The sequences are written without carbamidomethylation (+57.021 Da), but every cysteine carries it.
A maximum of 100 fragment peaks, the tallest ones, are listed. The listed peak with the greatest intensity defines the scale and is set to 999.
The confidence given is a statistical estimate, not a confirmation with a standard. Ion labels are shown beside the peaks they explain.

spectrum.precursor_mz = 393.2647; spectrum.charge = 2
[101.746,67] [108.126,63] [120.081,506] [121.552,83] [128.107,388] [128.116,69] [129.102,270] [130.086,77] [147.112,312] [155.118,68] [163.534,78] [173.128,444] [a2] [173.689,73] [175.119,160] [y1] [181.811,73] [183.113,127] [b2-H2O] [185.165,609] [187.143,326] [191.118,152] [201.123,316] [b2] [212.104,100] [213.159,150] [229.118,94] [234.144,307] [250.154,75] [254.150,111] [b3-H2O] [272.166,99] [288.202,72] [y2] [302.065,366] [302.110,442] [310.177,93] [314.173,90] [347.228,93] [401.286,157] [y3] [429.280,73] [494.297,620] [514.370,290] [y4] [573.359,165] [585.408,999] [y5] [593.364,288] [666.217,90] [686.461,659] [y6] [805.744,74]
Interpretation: VTALIIR
Estimated probability: 0.99
Elemental formula: C36H68N10O9
Calculated mass: 784.5171 Da
Mass error: -2.8 ppm
Intensity explained: 34%
Bonds covered: 6 of 6
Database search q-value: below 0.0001
From protein: Lactate dehydrogenase (BSQ49_09040, A0A3S6QVK1)
Protein's organism: Liquorilactobacillus hordei
Measured neutral mass: 784.515 Da

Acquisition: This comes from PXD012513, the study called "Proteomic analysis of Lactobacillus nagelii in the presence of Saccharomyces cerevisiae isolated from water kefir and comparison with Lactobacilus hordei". Proteolytic enzyme: trypsin. MS2 spectra: HCD, acquired on Q Exactive HF.